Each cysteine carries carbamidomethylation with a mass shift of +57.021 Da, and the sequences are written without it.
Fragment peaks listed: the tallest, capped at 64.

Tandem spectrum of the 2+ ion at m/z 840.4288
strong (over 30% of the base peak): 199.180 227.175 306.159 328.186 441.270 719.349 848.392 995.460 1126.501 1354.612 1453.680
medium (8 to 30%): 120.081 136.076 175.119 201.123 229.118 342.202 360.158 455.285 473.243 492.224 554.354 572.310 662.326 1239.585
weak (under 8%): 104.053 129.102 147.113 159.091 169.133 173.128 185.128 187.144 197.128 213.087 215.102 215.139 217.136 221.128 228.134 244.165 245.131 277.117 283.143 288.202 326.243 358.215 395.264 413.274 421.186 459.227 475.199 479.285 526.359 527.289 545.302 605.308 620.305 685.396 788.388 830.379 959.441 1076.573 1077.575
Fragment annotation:
imm M 104.053
imm F 120.081
y1 175.119
internal IA 185.128
a2 199.180
internal DL-CO 201.123
internal VD 215.102
internal LM-CO 217.136
b2 227.175
internal GGI 228.134
internal DL 229.118
internal LM 245.131
internal FE 277.117
y2 306.159
b3 326.243
internal IVD 328.186
internal DLM 360.158
a4 413.274
y3 421.186
b4 441.270
internal VDLM 459.227
y4-NH3 475.199
y4 492.224
a5 526.359
b5 554.354
y5 605.308
y6 662.326
b6 685.396
y7 719.349
y8-H2O 830.379
y8 848.392
y9 995.460
y10 1126.501
y11 1239.585
y12 1354.612
y13 1453.680
Proposed sequence: LIVDLMFEGGIADMR
Certainty: 99%
Calculated mass: 1678.8422 Da
Precursor mass error: +0.5 ppm
Matched intensity: 86%
Cleavages seen: 13 of 14
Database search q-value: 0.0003
Order not shown by the fragments: none

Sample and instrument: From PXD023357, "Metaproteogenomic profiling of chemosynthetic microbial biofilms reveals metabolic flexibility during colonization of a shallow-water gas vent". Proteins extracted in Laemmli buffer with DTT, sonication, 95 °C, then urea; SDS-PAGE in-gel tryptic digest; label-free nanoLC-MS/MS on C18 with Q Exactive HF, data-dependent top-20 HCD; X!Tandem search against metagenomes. The sample: organism: microbial mat metagenome (Epsilon- and Gammaproteobacteria); material: filamentous microbial biofilm; setting: shallow-water marine gas vent, about 3 m depth; extract: total protein, Laemmli buffer and urea, in-gel trypsin digest; method: label-free nanoLC-MS/MS, C18, Q Exactive HF, data-dependent acquisition. Digest: trypsin.